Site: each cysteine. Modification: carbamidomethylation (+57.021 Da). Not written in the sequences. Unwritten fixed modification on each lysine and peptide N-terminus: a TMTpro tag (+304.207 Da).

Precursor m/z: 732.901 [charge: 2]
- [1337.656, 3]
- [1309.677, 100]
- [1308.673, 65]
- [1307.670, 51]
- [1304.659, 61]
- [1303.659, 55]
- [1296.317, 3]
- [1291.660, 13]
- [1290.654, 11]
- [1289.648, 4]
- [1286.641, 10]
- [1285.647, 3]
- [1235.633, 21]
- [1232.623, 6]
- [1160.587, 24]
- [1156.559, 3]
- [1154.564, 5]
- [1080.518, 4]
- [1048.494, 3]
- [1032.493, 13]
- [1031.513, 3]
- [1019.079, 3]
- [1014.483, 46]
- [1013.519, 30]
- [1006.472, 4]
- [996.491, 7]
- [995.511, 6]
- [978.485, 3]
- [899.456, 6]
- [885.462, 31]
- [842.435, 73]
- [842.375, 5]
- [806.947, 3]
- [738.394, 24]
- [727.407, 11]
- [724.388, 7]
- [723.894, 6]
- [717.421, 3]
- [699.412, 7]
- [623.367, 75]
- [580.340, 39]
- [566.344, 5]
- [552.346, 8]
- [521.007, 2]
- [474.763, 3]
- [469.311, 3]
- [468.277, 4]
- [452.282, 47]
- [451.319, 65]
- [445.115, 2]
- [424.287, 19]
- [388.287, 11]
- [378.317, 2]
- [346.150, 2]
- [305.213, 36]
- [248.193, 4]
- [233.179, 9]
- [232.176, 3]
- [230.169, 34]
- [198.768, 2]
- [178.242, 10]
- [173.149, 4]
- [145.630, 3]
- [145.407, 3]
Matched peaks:
* 623.37 = y3+
* 842.44 = b4+
* 451.32 = y1+
* 452.28 = b1+
* 1014.48 = b6+
* 580.34 = b2+
* 305.21 = whole tag
* 885.46 = y5+
* 1013.52 = y6+
* 738.39 = y4+
* 424.29 = a1+
* 727.41 = b3+
* 552.35 = a2+
* 699.41 = a3+
* 724.39 = prec-NH3++
* 995.51 = y6-H2O+
* 723.89 = prec-H2O++
* 899.46 = b5+
* 566.34 = y2+
Likeliest peptide: FQFDGDK, 0.99
Mods: only the fixed ones
Intensity explained: 48%
Cleavages seen: 6 of 6
From protein: 6-phosphogluconate dehydrogenase, decarboxylating (PGD, P52209)
Order taken from the database: none

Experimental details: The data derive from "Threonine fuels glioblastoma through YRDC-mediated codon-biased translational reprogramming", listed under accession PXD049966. The sample was sourced from Homo sapiens. The protein sample was treated with trypsin for digestion. The spectra come from Orbitrap Fusion Lumos, and fragmentation was by HCD.